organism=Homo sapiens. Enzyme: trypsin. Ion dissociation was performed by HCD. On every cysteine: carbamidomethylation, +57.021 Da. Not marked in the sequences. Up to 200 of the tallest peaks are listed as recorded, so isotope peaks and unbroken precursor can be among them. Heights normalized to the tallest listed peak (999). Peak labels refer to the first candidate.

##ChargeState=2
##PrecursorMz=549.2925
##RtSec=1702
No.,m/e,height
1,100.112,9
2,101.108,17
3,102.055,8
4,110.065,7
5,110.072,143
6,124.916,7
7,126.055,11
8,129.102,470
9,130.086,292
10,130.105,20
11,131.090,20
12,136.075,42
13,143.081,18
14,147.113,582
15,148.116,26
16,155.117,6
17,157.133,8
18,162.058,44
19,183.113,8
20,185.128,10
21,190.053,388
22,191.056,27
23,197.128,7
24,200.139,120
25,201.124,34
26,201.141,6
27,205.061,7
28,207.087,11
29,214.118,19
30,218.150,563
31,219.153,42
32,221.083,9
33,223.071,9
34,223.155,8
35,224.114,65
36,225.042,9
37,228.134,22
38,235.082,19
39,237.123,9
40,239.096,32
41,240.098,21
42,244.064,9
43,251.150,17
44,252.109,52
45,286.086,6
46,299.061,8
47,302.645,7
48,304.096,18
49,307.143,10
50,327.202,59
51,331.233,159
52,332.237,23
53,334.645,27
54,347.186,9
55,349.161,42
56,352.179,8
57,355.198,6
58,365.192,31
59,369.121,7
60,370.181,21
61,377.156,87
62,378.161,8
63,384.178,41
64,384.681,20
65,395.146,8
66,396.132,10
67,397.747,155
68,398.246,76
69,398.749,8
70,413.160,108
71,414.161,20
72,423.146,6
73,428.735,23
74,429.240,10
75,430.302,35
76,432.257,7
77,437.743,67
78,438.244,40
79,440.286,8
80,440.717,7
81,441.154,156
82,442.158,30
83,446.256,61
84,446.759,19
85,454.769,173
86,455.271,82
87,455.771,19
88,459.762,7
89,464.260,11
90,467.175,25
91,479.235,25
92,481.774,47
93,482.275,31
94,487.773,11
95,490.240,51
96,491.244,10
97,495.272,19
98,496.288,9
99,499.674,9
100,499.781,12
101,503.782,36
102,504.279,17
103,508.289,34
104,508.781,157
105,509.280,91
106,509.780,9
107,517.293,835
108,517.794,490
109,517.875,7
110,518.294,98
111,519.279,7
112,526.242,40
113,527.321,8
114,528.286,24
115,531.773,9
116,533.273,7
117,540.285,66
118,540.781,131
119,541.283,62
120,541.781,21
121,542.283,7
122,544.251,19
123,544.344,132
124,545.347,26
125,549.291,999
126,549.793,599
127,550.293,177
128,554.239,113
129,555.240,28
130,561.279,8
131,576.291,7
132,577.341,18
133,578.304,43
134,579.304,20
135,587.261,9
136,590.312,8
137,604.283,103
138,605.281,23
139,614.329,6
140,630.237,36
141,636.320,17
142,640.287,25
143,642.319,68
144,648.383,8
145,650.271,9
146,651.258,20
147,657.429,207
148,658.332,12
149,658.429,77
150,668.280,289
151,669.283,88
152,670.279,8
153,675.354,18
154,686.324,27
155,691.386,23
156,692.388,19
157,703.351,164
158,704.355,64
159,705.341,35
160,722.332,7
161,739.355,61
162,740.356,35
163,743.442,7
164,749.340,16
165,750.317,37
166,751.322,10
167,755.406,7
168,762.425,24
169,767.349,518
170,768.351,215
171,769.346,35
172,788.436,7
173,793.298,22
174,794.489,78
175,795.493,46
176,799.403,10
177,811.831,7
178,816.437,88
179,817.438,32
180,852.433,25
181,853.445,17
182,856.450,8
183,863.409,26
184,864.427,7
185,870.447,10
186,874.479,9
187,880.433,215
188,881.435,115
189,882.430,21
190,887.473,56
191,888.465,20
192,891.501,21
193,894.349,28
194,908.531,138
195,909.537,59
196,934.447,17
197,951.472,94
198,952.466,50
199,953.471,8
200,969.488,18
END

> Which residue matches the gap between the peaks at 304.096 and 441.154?
It works out to 137.058, which fits histidine (H) (residue mass 137.059).

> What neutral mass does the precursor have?
The neutral mass is 1096.570 Da, from (m/z − 1.00728) × 2.

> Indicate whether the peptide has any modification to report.
Yes, as follows: acetylation on the N-terminus and oxidation on M1.

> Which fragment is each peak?
147.113 -> y1 | 218.150 -> y2 | 331.233 -> y3 | 430.302 -> y4 | 544.344 -> y5 | 657.429 -> y6 | 794.489 -> y7 | 397.747 -> y7(2+) | 908.531 -> y8 | 454.769 -> y8(2+) | 190.053 -> b1 | 304.096 -> b2 | 441.154 -> b3 | 554.239 -> b4 | 668.280 -> b5 | 334.645 -> b5(2+) | 767.349 -> b6 | 384.178 -> b6(2+) | 880.433 -> b7 | 440.717 -> b7(2+) | 951.472 -> b8 | 129.102 -> y1-18 | 130.086 -> y1-17 | 200.139 -> y2-18 | 201.124 -> y2-17 | 527.321 -> y5-17 | 891.501 -> y8-17 | 446.256 -> y8-17(2+) | 240.098 -> b2-64 | 286.086 -> b2-18 | 377.156 -> b3-64 | 423.146 -> b3-18 | 490.240 -> b4-64 | 604.283 -> b5-64 | 650.271 -> b5-18 | 651.258 -> b5-17 | 703.351 -> b6-64 | 749.340 -> b6-18 | 750.317 -> b6-17 | 816.437 -> b7-64 | 863.409 -> b7-17 | 887.473 -> b8-64 | 934.447 -> b8-17 | 162.058 -> a1 | 413.160 -> a3 | 526.242 -> a4 | 640.287 -> a5 | 739.355 -> a6 | 852.433 -> a7 | 517.293 -> precursor-64(2+) | 540.285 -> precursor-18(2+) | 540.781 -> precursor-17(2+) | 549.291 -> precursor(2+) | 157.133 -> int(LA-28) | 185.128 -> int(LA) | 214.118 -> int(NV) | 223.155 -> int(HL-28) | 224.114 -> int(NH-28) | 228.134 -> int(LN) | 251.150 -> int(HL) | 252.109 -> int(NH) | 327.202 -> int(LNV) | 365.192 -> int(NHL) | 440.286 -> int(LNVL) | 464.260 -> int(HLNV) | 479.235 -> int(NHLN) | 101.108 -> K immonium | 110.072 -> H immonium | 130.105 -> y1-18+i | 131.090 -> y1-17+i | 148.116 -> y1+i | 191.056 -> b1+i | 201.141 -> y2-18+i | 219.153 -> y2+i | 332.237 -> y3+i | 378.161 -> b3-64+i | 384.681 -> b6(2+)+i | 398.246 -> y7(2+)+i | 398.749 -> y7(2+)+2i | 414.161 -> a3+i | 442.158 -> b3+i | 446.759 -> y8-17(2+)+i | 455.271 -> y8(2+)+i | 455.771 -> y8(2+)+2i | 491.244 -> b4-64+i | 517.794 -> precursor-64(2+)+i | 518.294 -> precursor-64(2+)+2i | 541.283 -> precursor-17(2+)+i | 541.781 -> precursor-17(2+)+2i | 542.283 -> precursor-17(2+)+3i | 545.347 -> y5+i | 549.793 -> precursor(2+)+i | 550.293 -> precursor(2+)+2i | 555.240 -> b4+i | 605.281 -> b5-64+i | 658.429 -> y6+i | 669.283 -> b5+i | 704.355 -> b6-64+i | 740.356 -> a6+i | 751.322 -> b6-17+i | 768.351 -> b6+i | 795.493 -> y7+i | 817.438 -> b7-64+i | 881.435 -> b7+i | 909.537 -> y8+i

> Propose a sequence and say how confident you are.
{"[+42.0106]-M[+15.9949]NHLNVLAK": "99%"}

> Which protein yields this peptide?
Breast cancer anti-estrogen resistance protein 1 (BCAR1, P56945), residues 1 to 9.

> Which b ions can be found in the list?
b1, b2, b3, b4, b5, b6, b7 and b8.

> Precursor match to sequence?
Calculated m/z 549.2922 implies an error of +0.5 ppm.

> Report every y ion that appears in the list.
y1, y2, y3, y4, y5, y6, y7 and y8.